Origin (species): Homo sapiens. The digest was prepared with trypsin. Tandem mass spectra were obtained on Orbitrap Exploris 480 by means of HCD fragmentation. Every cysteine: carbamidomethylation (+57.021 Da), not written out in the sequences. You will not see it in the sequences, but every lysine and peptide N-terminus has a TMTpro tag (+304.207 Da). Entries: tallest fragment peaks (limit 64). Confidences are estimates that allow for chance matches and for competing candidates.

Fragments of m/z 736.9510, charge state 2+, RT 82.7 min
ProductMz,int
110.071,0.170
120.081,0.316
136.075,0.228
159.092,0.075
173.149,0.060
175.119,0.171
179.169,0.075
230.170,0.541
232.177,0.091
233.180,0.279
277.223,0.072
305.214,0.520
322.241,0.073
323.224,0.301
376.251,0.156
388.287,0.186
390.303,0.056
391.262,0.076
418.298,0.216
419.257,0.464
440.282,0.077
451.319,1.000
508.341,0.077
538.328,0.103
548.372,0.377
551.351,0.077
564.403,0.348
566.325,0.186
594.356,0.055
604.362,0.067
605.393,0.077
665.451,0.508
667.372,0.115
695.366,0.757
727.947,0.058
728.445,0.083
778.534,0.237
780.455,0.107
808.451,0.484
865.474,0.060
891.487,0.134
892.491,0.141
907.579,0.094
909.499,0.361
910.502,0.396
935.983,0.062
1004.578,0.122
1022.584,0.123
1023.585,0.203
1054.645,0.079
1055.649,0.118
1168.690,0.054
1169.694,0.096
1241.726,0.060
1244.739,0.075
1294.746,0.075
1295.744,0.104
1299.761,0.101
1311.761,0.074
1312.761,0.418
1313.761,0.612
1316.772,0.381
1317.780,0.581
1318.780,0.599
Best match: NFEITIK (almost certain)
Modified residues: only the fixed ones
Elemental formula: C56[13C]14H115N11[15N]4O18
Error: -1.4 ppm
Matched intensity: 48%
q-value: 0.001
Protein match: Complement C5 (C5, P01031)
Observed mass: 1471.887 Da
Assigned peaks:
y1: 451.319
y2: 564.403
y3: 665.451
y4: 778.534
y5: 907.579
y6: 1054.645
b1: 419.257
b2: 566.325
b3: 695.366
b4: 808.451
b5: 909.499
b6: 1022.584
b5-H2O: 891.487
b6-H2O: 1004.578
a1: 391.262
a2: 538.328
a3: 667.372
a4: 780.455
precursor-H2O 2+: 727.947
F immonium: 120.081
whole tag: 305.214
precursor-H2O 2+ isotope: 728.445
b5-H2O isotope: 892.491
b5 isotope: 910.502